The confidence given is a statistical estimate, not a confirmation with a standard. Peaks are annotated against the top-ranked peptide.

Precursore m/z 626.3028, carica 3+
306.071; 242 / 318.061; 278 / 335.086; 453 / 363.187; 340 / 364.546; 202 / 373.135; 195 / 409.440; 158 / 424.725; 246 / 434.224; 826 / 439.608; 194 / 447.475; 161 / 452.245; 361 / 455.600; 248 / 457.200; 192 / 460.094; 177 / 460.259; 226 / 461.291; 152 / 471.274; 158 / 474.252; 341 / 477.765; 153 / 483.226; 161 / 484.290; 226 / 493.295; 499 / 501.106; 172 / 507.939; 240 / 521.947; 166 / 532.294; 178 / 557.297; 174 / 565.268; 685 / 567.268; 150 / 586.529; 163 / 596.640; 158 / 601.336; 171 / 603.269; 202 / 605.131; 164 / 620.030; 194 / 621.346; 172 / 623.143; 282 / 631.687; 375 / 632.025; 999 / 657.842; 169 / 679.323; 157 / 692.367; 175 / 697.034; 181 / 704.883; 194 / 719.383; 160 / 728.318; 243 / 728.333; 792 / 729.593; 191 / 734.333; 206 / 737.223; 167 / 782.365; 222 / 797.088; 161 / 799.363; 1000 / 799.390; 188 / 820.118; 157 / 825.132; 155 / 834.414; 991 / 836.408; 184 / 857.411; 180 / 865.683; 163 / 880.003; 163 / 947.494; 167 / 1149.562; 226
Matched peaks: y7 799.363, b7 834.414, y4 434.224, y6 728.333, y5 565.268, b8++ 474.252, y3 363.187, b10 1149.562, y8-NH3++ 457.200, y15++ 857.411, b8 947.494, b6 719.383
Leading candidate: YSNRVVDLMAYMASKE [99%]
Modifications: none
Formula: C81H129N21O26S2
Calculated mass: 1875.8859 Da
Share of listed intensity explained: 34%

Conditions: Source species: Mus musculus. Sample details: material: cerebellum; extract: endogenous peptide extract. No protease was used to prepare these peptides. Acquisition instrument: timsTOF HT.